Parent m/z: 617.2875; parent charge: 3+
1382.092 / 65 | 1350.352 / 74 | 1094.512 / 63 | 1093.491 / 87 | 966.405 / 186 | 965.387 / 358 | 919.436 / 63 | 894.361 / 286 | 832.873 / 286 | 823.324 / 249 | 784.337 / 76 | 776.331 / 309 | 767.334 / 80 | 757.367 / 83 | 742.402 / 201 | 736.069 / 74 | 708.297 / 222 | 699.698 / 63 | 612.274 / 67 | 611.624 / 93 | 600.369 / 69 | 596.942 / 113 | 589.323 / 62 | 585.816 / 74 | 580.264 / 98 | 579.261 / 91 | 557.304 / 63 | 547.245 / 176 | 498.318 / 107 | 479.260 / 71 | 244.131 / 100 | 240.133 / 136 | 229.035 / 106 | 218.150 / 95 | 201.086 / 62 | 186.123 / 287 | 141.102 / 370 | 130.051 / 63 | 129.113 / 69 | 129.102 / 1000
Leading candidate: [+57.0215]-KLEEAEKAADESERGM (low); or K[+57.0215]LEEAEKAADESERGM (very low)
Peak labels (first sequence):
| m/z | ion |
|---|---|
| 129.113 | imm. R |
| 141.102 | b2-H2O^2+ |
| 186.123 | b1 |
| 201.086 | internal-EA |
| 547.245 | y10^2+ |
| 708.297 | y6 |
| 757.367 | b6 |
| 767.334 | y14-H2O^2+ |
| 776.331 | y14^2+ |
| 823.324 | y7 |
| 832.873 | y15^2+ |
| 894.361 | y8 |
| 965.387 | y9 |
| 1093.491 | y10 |

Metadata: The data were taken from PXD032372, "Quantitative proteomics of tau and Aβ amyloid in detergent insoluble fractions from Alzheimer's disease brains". organism=Homo sapiens. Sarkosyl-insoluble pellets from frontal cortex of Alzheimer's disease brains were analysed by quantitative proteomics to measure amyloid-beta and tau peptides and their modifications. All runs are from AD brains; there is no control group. Recorded for this sample: material: frontal cortex; clinical group: Alzheimer's disease. Digestion: Lys-N. Fragment spectra were generated by HCD and measured on Orbitrap Eclipse.